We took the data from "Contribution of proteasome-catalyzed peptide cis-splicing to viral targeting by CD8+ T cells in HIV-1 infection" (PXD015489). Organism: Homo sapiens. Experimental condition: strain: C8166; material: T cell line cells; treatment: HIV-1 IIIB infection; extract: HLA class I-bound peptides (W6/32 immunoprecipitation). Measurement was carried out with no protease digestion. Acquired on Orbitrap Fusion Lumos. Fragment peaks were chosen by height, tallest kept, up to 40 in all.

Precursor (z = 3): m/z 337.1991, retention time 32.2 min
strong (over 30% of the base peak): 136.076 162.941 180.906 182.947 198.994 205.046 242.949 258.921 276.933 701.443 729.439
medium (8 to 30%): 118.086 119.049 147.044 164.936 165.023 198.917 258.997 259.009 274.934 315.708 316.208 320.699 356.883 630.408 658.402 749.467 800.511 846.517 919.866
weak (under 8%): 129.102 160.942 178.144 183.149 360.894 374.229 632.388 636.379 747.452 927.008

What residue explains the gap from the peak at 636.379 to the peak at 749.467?
Difference 113.088, in line with leucine or isoleucine (L/I) (residue mass 113.084).

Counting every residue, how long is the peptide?
A total of 8 residues.

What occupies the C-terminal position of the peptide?
V, valine.

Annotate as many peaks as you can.
118.086 -> y(1) +V; 636.379 -> y(5); 749.467 -> y(6) +L; 846.517 -> y(7) +P; 658.402 -> b(5); 320.699 -> b(5)-18(2+); 630.408 -> a(5); 729.439 -> int(PLRKYA); 136.076 -> Y immonium

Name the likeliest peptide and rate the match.
1. YPLRKYAV	firm, 99%

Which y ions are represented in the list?
y1, y5, y6 and y7.

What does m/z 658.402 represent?
The ion at m/z 658.402 is b(5), corresponding to the first 5 residues (YPLRK), charge 1+.